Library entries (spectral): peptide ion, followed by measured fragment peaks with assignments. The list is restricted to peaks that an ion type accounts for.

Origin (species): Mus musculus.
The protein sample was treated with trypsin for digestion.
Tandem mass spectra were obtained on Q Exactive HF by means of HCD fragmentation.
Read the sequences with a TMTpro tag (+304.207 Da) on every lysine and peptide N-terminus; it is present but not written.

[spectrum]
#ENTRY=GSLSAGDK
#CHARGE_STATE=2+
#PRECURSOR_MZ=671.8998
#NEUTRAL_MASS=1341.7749
Mass | height | assignment
---: | ---: | ---:
305.22 | 39.3 | cleaved tag
362.24 | 22.0 | b1
421.28 | 15.3 | a2
449.27 | 41.9 | b2
451.32 | 100.0 | y1
534.36 | 25.4 | a3
544.35 | 9.5 | b3-H2O
562.36 | 35.0 | b3
566.35 | 15.1 | y2
623.37 | 54.2 | y3
631.38 | 11.6 | b4-H2O
649.39 | 56.9 | b4
694.41 | 37.5 | y4
702.41 | 12.1 | b5-H2O
720.43 | 30.4 | b5
777.45 | 15.4 | b6
781.44 | 53.6 | y5
892.48 | 86.2 | b7
894.53 | 12.5 | y6
981.56 | 13.0 | y7
How sure: very high, 99%

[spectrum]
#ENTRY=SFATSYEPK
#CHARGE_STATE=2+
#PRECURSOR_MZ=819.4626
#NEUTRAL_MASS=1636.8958
Mass | height | assignment
---: | ---: | ---:
136.08 | 9.3 | imm Y
305.22 | 31.7 | cleaved tag
392.25 | 26.2 | b1
451.32 | 13.3 | y1
539.32 | 17.9 | b2
548.38 | 100.0 | y2
610.36 | 25.6 | b3
659.41 | 11.9 | y3-H2O
677.42 | 11.1 | y3
711.40 | 16.9 | b4
780.43 | 8.8 | b5-H2O
798.44 | 19.8 | b5
810.46 | 14.8 | parent-H2O(2+)
840.49 | 8.3 | y4
933.50 | 7.9 | a6
943.49 | 10.3 | b6-H2O
961.50 | 11.3 | b6
1062.55 | 9.5 | a7
1090.54 | 31.6 | b7
How sure: very high, 99%

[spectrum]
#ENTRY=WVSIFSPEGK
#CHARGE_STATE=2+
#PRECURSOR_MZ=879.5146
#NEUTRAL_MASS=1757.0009
Mass | height | assignment
---: | ---: | ---:
305.22 | 27.0 | cleaved tag
463.30 | 27.2 | a1
491.30 | 81.3 | b1
508.34 | 65.8 | y2
590.37 | 24.3 | b2
677.40 | 100.0 | b3
734.44 | 88.1 | y4
772.48 | 22.1 | b4-H2O
790.48 | 23.3 | b4
821.47 | 19.9 | y5
937.55 | 25.5 | b5
968.54 | 16.6 | y6
How sure: very high, 99%